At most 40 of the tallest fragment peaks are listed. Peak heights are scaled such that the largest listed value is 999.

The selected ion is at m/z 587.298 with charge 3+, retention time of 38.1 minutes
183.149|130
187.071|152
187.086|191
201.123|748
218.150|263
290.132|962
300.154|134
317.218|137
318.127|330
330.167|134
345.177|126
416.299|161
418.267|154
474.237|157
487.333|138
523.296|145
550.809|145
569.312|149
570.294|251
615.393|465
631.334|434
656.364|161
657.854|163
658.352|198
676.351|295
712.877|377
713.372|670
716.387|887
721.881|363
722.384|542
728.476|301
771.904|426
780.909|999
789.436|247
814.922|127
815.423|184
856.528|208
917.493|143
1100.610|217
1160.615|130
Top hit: MWQDVDEQIQALKR
Chance of being right: 99%
Close rivals: none in contention
Modifications: none | Monoisotopic mass: 1758.8723 Da | Share of listed intensity explained: 46% | Cleavages seen: 9 of 13 | Protein's organism: Chaetomium thermophilum | Neutral mass: 1758.872 Da | Order not shown by the fragments: D4-V5, D6-E7, L12-R14
Matched peaks:
183.149|130 = none
187.071|152 = none
187.086|191 = none
201.123|748 = none
218.150|263 = none
290.132|962 = a2
300.154|134 = none
317.218|137 = none
318.127|330 = b2
330.167|134 = none
345.177|126 = none
416.299|161 = y3
418.267|154 = none
474.237|157 = none
487.333|138 = y4
523.296|145 = none
550.809|145 = y9²⁺
569.312|149 = none
570.294|251 = none
615.393|465 = y5
631.334|434 = none
656.364|161 = none
657.854|163 = y11²⁺
658.352|198 = y11²⁺ 13C
676.351|295 = none
712.877|377 = y12-H2O²⁺
713.372|670 = y12-NH3²⁺
716.387|887 = none
721.881|363 = y12²⁺
722.384|542 = y12²⁺ 13C
728.476|301 = y6
771.904|426 = none
780.909|999 = none
789.436|247 = none
814.922|127 = y13²⁺
815.423|184 = y13²⁺ 13C
856.528|208 = y7
917.493|143 = none
1100.610|217 = y9
1160.615|130 = none

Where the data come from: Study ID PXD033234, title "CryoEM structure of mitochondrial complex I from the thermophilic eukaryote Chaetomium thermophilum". The sample was prepared from Thermochaetoides thermophila. The sample: material: purified mitochondrial complex I. The proteins had been digested by trypsin. Acquisition details: instrument Orbitrap Fusion Lumos, fragmentation HCD.